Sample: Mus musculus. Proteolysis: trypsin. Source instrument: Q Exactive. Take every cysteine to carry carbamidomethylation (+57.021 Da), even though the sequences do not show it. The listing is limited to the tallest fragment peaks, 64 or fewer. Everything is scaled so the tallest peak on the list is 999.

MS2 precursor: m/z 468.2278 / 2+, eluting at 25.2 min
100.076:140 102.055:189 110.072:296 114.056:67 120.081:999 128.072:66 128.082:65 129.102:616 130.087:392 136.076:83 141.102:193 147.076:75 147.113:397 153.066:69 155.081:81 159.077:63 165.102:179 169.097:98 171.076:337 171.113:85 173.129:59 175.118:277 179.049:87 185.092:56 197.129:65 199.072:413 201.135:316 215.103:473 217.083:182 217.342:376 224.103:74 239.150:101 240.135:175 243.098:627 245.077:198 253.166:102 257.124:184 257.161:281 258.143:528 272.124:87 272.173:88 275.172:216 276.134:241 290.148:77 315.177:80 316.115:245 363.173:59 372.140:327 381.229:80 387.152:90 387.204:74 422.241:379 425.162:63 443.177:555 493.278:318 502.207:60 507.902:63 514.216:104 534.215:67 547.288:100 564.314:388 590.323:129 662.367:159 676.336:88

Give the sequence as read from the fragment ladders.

Precursor (2+) at m/z 468.2278: neutral mass 934.441 Da.

Start at 19.018 (water plus a proton) and follow the y series from the C-terminus:
y1 147.113: +128.095 = K
y2 275.172: +128.059 = Q
y3 422.241: +147.069 = F
y4 493.278: +71.037 = A
y5 564.314: +71.036 = A
Spacing between the final y ion and MH+: 371.13 = a gap, left open

Reading the b ions from the N-terminus, with a proton (1.007) as the start:
b1 128.072: +127.065 = T with the terminal +26.02
b2 243.098: +115.026 = D
b3 372.140: +129.042 = E
b4 443.177: +71.037 = A
b5 514.216: +71.039 = A
Remainder from the last b ion to MH+ minus water: 403.22 = a gap, left open

Assigned peptide [Delta:H(2)C(2)]-TDEAAFQK, theoretical mass 934.440 Da.

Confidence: highly likely, 90%
Peak identities:
147.113,y1
275.172,y2
422.241,y3
493.278,y4
564.314,y5
128.072,b1
243.098,b2
372.140,b3
443.177,b4
514.216,b5
129.102,y1-H2O
130.087,y1-NH3
257.161,y2-H2O
258.143,y2-NH3
547.288,y5-NH3
676.336,y6-NH3
100.076,a1
215.103,a2
217.083,int. DE-CO
245.077,int. DE
272.124,int. EAA
276.134,int. FQ
290.148,int. AAF
316.115,int. DEA
387.152,int. DEAA
102.055,Imm-E
120.081,Imm-F